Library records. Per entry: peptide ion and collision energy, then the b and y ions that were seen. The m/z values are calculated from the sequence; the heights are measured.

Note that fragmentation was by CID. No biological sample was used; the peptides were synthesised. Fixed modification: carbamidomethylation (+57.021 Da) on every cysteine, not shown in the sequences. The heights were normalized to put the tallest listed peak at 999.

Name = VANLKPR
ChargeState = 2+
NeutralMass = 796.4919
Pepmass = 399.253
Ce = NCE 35
peak_mz;norm. int.;annotation
171.1128;130;b2
175.1190;130;y1
257.1790;30;y4^2
263.6710;110;b5^2
272.1717;330;y2
285.1557;240;b3
312.1974;10;b6^2
314.2005;999;y5^2
349.7190;919;y6^2
513.3508;260;y4
526.3348;20;b5
623.3875;10;b6
627.3937;410;y5
698.4308;40;y6

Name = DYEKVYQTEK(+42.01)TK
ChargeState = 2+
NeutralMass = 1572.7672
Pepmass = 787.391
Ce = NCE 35
peak_mz;norm. int.;annotation
248.1605;20;y2
279.0975;40;b2
408.1401;70;b3
418.2660;60;y3
536.2351;80;b4
547.3086;50;y4
583.8244;170;y9^2
635.3035;310;b5
648.3563;240;y5
729.8774;340;y11^2
776.4149;140;y6
798.3668;50;b6
926.4254;50;b7
939.4782;999;y7
1027.4731;20;b8
1038.5466;460;y8
1156.5157;40;b9
1166.6416;80;y9
1295.6842;30;y10
1326.6212;60;b10
1427.6689;30;b11

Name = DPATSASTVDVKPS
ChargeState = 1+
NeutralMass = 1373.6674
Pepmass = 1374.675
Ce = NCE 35
peak_mz;norm. int.;annotation
543.2409;80;b6
545.2930;30;y5
630.2729;20;b7
644.3614;20;y6
731.3206;50;b8
745.4091;20;y7
830.3890;160;b9
832.4411;20;y8
903.4782;30;y9
945.4160;250;b10
990.5102;20;y10
1044.4844;380;b11
1091.5579;10;y11
1162.5950;120;y12
1172.5793;50;b12
1259.6478;999;y13